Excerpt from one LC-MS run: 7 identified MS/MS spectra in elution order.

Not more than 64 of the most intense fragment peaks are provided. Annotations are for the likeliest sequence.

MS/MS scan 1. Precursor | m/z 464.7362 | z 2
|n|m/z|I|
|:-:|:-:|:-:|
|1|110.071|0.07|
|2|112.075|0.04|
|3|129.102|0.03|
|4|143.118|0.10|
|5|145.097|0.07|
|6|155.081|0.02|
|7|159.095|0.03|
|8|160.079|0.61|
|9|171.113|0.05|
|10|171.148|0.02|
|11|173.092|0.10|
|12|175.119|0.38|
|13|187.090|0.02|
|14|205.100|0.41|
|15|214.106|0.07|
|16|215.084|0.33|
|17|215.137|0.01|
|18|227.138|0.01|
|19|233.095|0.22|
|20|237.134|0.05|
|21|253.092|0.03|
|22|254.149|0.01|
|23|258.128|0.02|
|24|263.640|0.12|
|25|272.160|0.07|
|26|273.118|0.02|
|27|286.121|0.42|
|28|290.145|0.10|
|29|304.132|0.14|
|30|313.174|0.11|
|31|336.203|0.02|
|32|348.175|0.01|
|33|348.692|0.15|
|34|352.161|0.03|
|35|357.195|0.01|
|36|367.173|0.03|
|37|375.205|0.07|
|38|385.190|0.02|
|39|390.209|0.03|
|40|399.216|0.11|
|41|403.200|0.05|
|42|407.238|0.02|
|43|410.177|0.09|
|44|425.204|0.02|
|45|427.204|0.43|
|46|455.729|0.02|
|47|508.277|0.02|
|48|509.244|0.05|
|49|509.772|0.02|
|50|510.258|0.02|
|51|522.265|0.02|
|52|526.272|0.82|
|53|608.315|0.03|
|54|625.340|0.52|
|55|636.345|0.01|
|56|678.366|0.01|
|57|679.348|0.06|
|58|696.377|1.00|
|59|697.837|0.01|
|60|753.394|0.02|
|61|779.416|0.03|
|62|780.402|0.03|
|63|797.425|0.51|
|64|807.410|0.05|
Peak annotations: y1 +R (175.12), y2 +D (290.15), y3 +H (427.20), y4 +V (526.27), y4++ (263.64), y5 +V (625.34), y5++ (313.17), y6 +A (696.38), y6++ (348.69), y7 +T (797.43), y7++ (399.22), b2 +MT (233.10), b3 +A (304.13), b4 +V (403.20), y2-NH3 (273.12), y3-NH3 (410.18), y4-NH3 (509.24), y5-NH3 (608.32), y6-H2O (678.37), y6-NH3 (679.35), y7-H2O (779.42), y7-NH3 (780.40), y7-H2O++ (390.21), b2-H2O (215.08), b3-H2O (286.12), b4-H2O (385.19), a2 (205.10), a4 (375.21), precursor-H2O++ (455.73), int(AV-CO) (143.12), int(TA-CO) (145.10), int(TA-H2O) (155.08), int(AV) (171.11), int(TA) (173.09), int(VH) (237.13), int(HD) (253.09), int(TAV-H2O) (254.15), int(TAV) (272.16), int(VVH) (336.20), int(VHD) (352.16), int(AVVH) (407.24), immonium H (110.07)
Possible peptides:
1) MTAVVHDR, probability 99%
Theoretical neutral mass: 927.4596 Da; Mass error: -1.9 ppm; Precursor neutral mass: 927.458 Da

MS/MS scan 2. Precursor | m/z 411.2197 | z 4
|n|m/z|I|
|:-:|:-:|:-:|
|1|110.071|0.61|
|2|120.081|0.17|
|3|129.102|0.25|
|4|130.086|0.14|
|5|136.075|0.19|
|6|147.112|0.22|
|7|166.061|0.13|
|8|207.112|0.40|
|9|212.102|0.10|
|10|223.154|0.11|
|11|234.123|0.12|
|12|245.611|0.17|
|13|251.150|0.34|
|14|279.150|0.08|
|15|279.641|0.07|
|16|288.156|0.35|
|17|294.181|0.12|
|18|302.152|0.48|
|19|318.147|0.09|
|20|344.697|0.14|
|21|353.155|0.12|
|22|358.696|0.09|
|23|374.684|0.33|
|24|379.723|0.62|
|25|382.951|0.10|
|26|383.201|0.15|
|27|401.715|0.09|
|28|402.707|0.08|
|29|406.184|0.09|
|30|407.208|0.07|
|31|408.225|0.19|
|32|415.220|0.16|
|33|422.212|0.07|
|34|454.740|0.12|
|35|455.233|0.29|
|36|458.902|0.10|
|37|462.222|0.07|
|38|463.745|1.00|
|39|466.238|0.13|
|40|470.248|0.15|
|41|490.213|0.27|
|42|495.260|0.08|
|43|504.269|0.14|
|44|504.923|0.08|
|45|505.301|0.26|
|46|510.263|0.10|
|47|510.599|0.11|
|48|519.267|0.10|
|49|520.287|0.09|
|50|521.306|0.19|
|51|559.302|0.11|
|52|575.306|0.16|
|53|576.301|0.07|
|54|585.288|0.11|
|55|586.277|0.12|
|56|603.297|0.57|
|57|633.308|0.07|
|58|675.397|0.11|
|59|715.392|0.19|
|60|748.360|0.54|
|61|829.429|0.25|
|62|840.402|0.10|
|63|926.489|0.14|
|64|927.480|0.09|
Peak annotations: y1 +K (147.11), y2 +F (294.18), y3 +N (408.23), y4 +I (521.31), y6 +GH (715.39), y7 +N (829.43), y7++ (415.22), y8 +P (926.49), y8++ (463.75), y9++ +L (520.29), y13+++ (510.26), y13++++ (382.95), b2 +IH (251.15), b4 +TN (466.24), b5 +H (603.30), b5++ (302.15), b6++ +L (358.70), b8 +PN (927.48), y1-H2O (129.10), y1-NH3 (130.09), b5-H2O (585.29), b5-NH3 (586.28), b8-H2O++ (455.23), a2 (223.15), a5 (575.31), int(PN) (212.10), int(HTN) (353.16), int(PNGH) (406.18), int(NGHI) (422.21), int(HTNH) (490.21), int(PNGHI) (519.27), int(PNGHIN) (633.31), immonium H (110.07), immonium F (120.08), y13++++ M+1 (383.20), y13+++ M+1 (510.60)
Possible peptides:
1) IHTNHLPNGHINFK, probability 99%
Theoretical neutral mass: 1640.8536 Da; Mass error: -2.3 ppm; Precursor neutral mass: 1640.850 Da

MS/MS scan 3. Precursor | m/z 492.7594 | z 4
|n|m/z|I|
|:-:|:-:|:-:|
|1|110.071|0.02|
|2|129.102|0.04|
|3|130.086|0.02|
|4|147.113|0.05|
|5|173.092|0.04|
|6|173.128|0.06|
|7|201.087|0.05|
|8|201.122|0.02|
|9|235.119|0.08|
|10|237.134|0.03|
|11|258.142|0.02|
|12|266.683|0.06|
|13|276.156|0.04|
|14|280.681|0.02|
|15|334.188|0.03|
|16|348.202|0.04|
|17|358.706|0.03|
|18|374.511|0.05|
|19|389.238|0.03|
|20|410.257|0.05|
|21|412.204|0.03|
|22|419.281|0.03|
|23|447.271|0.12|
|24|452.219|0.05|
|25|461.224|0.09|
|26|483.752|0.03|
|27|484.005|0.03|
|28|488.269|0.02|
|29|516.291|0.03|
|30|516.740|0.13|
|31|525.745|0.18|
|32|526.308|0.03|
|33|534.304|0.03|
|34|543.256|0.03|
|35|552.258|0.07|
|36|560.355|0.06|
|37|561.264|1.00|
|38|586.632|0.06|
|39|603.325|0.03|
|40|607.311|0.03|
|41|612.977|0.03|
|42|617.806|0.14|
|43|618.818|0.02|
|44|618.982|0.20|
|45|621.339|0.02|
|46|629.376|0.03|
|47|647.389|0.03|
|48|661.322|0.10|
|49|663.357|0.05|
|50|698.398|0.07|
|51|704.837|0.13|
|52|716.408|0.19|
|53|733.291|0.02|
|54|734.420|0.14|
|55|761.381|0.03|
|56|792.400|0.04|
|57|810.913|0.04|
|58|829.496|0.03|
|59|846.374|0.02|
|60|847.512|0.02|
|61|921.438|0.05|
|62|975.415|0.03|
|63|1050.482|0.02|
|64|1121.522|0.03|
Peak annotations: y1 +K (147.11), y2 +E (276.16), y3 +L (389.24), y5 +HH (663.36), y6 +E (792.40), y7 +E (921.44), y7++ (461.22), y8 +E (1050.48), y8++ (525.75), y9 +A (1121.52), y9++ (561.26), y9+++ (374.51), y10++ +I (617.81), y10+++ (412.20), y11++ +S (661.32), y12++ +S (704.84), y13++ +L (761.38), y14++ +V (810.91), y15+++ +H (586.63), y16+++ +P (618.98), b3 +LPH (348.20), b4 +V (447.27), b5 +L (560.36), b5++ (280.68), b6 +S (647.39), b7 +S (734.42), y1-H2O (129.10), y1-NH3 (130.09), y2-H2O (258.14), y7-H2O++ (452.22), y8-H2O++ (516.74), y9-H2O++ (552.26), b6-H2O (629.38), b7-H2O (716.41), b7-H2O++ (358.71), b8-H2O (829.50), int(AE-CO) (173.09), int(LS-CO) (173.13), int(AE) (201.09), int(LS) (201.12), int(PH) (235.12), int(HV) (237.13), int(PHV) (334.19), int(PHVLS) (534.30), int(PHVLSS) (621.34), immonium H (110.07)
Possible peptides:
1) LPHVLSSIAEEEHHLEK, probability 99%
Theoretical neutral mass: 1967.0112 Da; Mass error: -1.4 ppm; Precursor neutral mass: 1967.008 Da

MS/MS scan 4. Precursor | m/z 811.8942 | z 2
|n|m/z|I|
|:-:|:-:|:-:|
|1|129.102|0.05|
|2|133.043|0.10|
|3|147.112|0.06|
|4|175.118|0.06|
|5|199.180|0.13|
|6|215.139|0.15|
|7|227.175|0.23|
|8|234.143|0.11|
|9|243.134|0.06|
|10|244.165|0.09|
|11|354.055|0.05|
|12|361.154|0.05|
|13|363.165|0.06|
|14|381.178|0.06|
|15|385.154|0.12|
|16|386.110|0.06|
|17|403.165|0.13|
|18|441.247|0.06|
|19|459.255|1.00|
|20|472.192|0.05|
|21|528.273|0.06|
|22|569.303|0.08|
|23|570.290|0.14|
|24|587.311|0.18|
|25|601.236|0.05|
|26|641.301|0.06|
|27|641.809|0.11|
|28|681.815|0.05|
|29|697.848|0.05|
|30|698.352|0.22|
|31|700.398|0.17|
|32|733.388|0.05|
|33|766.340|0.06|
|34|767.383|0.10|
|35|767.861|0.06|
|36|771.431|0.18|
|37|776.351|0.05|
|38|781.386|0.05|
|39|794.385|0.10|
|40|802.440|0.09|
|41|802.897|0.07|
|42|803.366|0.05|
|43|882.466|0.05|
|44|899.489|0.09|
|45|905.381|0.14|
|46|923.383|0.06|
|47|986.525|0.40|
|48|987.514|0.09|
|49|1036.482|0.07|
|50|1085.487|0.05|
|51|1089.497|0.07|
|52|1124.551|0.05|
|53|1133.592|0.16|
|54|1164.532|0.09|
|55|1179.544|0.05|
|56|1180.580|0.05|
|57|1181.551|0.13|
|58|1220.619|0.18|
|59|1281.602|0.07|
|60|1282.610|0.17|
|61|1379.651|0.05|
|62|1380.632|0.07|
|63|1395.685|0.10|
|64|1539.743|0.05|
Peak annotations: y1 +K (147.11), y2 +S (234.14), y4 +PQ (459.26), y5 +Q (587.31), y6 +L (700.40), y7 +A (771.43), y8 +Q (899.49), y9 +S (986.53), y10 +F (1133.59), y11 +S (1220.62), y12 +C[Carbamidomethyl] (1380.63), b2 +EL (243.13), b3 +C[Carbamidomethyl] (403.17), b8 (923.38), b9 +L (1036.48), b10 +Q (1164.53), y1-H2O (129.10), y4-H2O (441.25), y5-H2O (569.30), y5-NH3 (570.29), y8-NH3 (882.47), y12-H2O++ (681.82), b3-H2O (385.15), b4-H2O (472.19), b8-H2O (905.38), a2 (215.14), precursor-H2O++ (802.90), int(LC[Carbamidomethyl]S) (361.15), int(FSQ) (363.17), immonium C(cam) (133.04)
Possible peptides:
1) ELC[Carbamidomethyl]SFSQALQPQSK, probability 99%
Theoretical neutral mass: 1621.7770 Da; Mass error: -1.9 ppm; Precursor neutral mass: 1621.774 Da

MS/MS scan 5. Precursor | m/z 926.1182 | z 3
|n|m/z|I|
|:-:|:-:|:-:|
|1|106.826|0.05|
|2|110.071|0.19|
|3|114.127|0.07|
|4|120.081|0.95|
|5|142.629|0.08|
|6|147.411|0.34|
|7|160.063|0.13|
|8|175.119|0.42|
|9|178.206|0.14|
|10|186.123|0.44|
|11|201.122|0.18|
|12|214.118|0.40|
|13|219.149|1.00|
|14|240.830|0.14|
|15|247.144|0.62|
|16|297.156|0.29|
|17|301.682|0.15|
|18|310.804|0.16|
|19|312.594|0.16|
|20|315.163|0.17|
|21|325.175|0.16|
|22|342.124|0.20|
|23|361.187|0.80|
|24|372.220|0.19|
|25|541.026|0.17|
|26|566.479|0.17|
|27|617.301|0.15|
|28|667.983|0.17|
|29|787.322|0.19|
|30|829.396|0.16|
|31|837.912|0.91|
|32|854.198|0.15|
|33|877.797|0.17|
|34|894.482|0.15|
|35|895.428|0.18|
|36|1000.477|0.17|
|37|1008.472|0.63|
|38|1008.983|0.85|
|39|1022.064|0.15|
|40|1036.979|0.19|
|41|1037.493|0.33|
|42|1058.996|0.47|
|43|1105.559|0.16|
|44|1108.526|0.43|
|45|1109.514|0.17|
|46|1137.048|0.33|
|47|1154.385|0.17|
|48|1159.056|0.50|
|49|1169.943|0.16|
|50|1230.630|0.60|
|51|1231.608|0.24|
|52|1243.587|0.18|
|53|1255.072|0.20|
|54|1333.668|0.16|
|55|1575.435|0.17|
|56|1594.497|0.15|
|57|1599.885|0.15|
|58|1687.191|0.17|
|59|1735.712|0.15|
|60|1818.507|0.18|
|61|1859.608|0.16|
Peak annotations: y1 +R (175.12), y11 (1230.63), y14++ +QC[Carbamidomethyl]R (837.91), y15++ +D (895.43), y17++ +PE (1008.47), y18++ +T (1059.00), y19++ +V (1108.53), y20++ +T (1159.06), b2 +FV (247.14), b3 +N (361.19), y3-NH3 (372.22), y3-H2O++ (186.12), y14-NH3++ (829.40), a2 (219.15), int(VT) (201.12), int(VN) (214.12), immonium F (120.08)
Possible peptides:
1) FVNVTVTPEDQC[Carbamidomethyl]RPNNVC[Carbamidomethyl]TGVLTR, probability 90%
Theoretical neutral mass: 2775.3432 Da; Mass error: -3.8 ppm; Precursor neutral mass: 2775.333 Da

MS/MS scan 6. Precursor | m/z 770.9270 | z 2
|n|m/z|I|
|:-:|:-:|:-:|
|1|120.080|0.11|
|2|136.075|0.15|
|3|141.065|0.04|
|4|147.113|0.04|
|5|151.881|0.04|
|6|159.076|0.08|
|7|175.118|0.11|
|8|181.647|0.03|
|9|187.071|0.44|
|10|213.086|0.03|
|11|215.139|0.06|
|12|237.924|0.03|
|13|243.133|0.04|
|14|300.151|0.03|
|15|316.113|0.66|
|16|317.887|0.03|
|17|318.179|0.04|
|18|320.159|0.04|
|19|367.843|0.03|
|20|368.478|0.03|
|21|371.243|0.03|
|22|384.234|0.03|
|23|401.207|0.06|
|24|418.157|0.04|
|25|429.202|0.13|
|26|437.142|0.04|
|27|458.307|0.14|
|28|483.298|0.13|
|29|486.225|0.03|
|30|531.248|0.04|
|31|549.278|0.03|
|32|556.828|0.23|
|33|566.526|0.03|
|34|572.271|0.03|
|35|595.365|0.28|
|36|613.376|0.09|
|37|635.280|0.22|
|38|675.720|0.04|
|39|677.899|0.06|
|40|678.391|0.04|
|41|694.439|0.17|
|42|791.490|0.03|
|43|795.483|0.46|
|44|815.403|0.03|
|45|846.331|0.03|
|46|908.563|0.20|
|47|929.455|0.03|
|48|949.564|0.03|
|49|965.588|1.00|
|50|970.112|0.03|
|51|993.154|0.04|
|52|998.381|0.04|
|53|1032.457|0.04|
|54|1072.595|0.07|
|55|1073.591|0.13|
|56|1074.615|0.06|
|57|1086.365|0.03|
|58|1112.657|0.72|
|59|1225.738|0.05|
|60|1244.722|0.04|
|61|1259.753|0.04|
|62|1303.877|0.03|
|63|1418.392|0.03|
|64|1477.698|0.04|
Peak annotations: y1 +R (175.12), y4 +AVL (458.31), y5 +H (595.37), y6 +V (694.44), y7 +T (795.48), y8 +L (908.56), y9 +G (965.59), y9++ (483.30), y10 +F (1112.66), y10++ (556.83), y11 +L (1225.74), y11++ (613.38), y12++ +E (677.90), b2 +GE (187.07), b3 +E (316.11), a2 (159.08), int(LT) (215.14), int(EL) (243.13), int(LFG) (318.18), immonium F (120.08)
Possible peptides:
1) GEELFGLTVHAVLR, probability 99%
Theoretical neutral mass: 1539.8409 Da; Mass error: -1.0 ppm; Precursor neutral mass: 1539.839 Da

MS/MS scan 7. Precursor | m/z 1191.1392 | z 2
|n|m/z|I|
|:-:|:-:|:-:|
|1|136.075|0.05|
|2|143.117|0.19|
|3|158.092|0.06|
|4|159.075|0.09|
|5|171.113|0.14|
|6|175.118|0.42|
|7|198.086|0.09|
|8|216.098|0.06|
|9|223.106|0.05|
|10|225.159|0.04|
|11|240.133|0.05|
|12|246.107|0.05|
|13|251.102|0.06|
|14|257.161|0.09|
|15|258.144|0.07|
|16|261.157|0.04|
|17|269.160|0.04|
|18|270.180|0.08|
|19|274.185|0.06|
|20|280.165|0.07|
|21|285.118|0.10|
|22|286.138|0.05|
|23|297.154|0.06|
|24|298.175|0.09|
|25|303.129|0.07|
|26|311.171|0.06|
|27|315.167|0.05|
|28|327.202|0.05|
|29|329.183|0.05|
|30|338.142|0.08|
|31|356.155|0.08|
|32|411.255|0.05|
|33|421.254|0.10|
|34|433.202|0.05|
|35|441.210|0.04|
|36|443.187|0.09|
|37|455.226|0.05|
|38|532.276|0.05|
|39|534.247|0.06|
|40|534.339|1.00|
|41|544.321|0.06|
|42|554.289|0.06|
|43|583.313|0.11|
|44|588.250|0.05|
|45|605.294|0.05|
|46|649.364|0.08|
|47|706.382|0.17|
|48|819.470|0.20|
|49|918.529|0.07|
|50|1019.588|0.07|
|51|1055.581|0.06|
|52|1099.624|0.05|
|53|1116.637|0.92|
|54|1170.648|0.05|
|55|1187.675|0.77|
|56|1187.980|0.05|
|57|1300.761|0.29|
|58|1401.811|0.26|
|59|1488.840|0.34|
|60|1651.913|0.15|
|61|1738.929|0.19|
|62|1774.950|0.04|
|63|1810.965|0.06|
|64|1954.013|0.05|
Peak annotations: y1 +R (175.12), y2 +V (274.19), y3 +F (421.25), y4 +L (534.34), y5 +D (649.36), y6 +G (706.38), y7 +L (819.47), y8 +V (918.53), y9 +T (1019.59), y10 +P (1116.64), y11 +A (1187.68), y12 +I (1300.76), y13 +T (1401.81), y14 +S (1488.84), y15 +Y (1651.91), y16 +S (1738.93), y19 +GSA (1954.01), b2 +GI (171.11), b3 +V (270.18), b4 +G (327.20), y1-NH3 (158.09), y2-NH3 (257.16), y10-NH3 (1099.62), y11-NH3 (1170.65), b7-H2O (554.29), a2 (143.12), int(GT) (159.08), int(GTG-H2O) (198.09), int(GTG) (216.10), int(SY-CO) (223.11), int(VGT-H2O) (240.13), int(TGS) (246.11), int(SY) (251.10), int(VGT) (258.14), int(LF) (261.16), int(PTV-H2O) (280.17), int(LGD) (286.14), int(PTV) (298.18), int(GTGS) (303.13), int(VGTG) (315.17), immonium Y (136.08)
Possible peptides:
1) GIVGTGSASYSTIAPTVLGDLFVR, probability 99%
Theoretical neutral mass: 2380.2638 Da; Mass error: +0.0 ppm; Precursor neutral mass: 2380.264 Da

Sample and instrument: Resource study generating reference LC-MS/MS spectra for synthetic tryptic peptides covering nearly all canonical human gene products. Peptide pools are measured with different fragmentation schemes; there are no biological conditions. Conditions of this sample: run type: standard. The fragments were produced by HCD. Source: synthetic peptides.